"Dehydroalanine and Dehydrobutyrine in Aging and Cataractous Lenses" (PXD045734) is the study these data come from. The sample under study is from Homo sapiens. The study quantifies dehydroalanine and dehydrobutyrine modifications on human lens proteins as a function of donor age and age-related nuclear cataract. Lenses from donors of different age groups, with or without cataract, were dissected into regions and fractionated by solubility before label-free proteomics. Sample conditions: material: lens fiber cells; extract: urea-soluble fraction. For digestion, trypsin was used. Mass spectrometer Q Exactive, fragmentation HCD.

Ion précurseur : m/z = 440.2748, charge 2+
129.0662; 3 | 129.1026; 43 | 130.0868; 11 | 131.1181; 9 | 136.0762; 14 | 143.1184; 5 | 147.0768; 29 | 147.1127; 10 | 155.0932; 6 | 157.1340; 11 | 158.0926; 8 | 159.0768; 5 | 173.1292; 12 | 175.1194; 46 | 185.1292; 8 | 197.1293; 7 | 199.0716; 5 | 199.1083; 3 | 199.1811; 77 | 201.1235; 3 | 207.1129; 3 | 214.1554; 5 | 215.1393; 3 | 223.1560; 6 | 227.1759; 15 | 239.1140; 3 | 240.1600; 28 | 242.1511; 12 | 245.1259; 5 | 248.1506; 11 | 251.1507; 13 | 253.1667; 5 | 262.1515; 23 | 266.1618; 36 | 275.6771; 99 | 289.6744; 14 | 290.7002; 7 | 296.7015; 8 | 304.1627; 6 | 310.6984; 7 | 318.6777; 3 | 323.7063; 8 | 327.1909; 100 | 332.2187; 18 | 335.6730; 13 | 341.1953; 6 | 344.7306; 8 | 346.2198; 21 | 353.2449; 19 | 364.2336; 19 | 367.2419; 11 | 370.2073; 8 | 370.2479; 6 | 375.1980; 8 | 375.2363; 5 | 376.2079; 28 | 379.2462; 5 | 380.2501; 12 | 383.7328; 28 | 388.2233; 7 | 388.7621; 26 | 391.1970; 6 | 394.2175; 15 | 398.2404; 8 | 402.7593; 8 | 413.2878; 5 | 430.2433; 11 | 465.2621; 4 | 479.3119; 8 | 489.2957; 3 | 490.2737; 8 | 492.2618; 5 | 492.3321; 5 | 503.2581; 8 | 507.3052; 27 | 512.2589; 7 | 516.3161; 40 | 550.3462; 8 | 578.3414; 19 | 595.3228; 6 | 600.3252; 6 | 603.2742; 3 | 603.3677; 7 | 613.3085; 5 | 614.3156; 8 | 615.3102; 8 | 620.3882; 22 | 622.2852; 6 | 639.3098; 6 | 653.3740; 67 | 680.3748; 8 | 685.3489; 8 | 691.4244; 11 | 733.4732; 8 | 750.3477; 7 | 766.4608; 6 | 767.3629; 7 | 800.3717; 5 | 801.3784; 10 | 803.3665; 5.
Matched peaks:
mz,ion
129.0662,y2-H2O
147.0768,y2
199.1811,a2
227.1759,b2
242.1511,y3-H2O
310.6984,b5^2
318.6777,y6-NH3^2
327.1909,y6^2
364.2336,b3
367.2419,b6^2
370.2073,y4-H2O
370.2479,int. KQL
379.2462,int. LHK
383.7328,y7^2
388.2233,y4
394.2175,int. HKQ
402.7593,b7^2
492.3321,b4
507.3052,int. LHKQ
516.3161,y5
603.3677,b5-NH3
620.3882,b5
653.3740,y6
733.4732,b6
766.4608,y7
Assignment: LLHKQLAG
Estimated confidence: 0.99
Formula: C40H70N12O10; Intensity explained: 38%; Bonds covered: 7 of 7; Taxon: Homo sapiens; Measured neutral mass: 878.535 Da; Order not shown by the fragments: none